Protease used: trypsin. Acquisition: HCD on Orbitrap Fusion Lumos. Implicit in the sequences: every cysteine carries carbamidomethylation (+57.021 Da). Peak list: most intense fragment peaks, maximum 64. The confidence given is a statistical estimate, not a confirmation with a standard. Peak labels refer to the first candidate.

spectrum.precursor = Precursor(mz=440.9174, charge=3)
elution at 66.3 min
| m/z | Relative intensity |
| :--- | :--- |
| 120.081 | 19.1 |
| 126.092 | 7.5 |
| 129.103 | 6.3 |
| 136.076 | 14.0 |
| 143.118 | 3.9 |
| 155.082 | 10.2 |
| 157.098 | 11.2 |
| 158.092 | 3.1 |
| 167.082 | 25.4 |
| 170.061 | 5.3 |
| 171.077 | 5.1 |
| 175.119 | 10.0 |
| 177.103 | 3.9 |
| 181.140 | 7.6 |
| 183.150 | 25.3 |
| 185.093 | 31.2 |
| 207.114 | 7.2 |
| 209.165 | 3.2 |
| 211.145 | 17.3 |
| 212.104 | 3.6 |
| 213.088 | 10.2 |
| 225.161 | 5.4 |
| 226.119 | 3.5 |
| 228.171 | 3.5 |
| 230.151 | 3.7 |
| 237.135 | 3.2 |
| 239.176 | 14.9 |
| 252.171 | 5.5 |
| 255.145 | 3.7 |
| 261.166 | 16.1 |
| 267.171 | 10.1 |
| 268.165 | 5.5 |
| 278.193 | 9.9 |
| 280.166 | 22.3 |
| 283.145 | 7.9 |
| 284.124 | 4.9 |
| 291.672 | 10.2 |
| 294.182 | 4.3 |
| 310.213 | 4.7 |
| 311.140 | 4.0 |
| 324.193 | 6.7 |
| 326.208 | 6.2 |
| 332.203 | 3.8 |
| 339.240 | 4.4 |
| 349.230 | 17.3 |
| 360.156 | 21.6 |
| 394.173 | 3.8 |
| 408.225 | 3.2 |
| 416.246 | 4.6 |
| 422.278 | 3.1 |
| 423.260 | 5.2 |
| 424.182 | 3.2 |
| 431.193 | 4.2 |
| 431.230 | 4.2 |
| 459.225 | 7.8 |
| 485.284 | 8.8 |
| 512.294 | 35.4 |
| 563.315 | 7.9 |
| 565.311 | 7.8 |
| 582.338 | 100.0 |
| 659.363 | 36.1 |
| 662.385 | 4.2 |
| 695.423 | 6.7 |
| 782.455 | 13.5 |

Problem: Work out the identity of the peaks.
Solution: 181.140 is y(1); 278.193 is y(2); 349.230 is y(3); 175.119 is y(3)^2; 512.294 is y(4); 659.363 is y(5); 416.246 is b(4); 563.315 is b(5); 662.385 is b(6); 261.166 is y(2)-NH3; 332.203 is y(3)-NH3; 284.124 is int APD; 360.156 is int PDF; 431.193 is int APDF; 459.225 is int PDFV; 120.081 is immonium F; 136.076 is immonium Y

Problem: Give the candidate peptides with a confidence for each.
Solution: K[+4.0251]APDFVFYAPR[+6.0201] (prob. 99%)

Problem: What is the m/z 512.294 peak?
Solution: m/z: 512.294 | Ion: y(4) | Description: the last 4 residues (YAPR), charge 1+

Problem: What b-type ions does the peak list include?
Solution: b4, b5 and b6.

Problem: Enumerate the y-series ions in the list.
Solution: y1, y2, y3, y4 and y5.

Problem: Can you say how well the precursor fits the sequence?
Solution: Referenced to the computed m/z of 440.9163, the error is +2.4 ppm.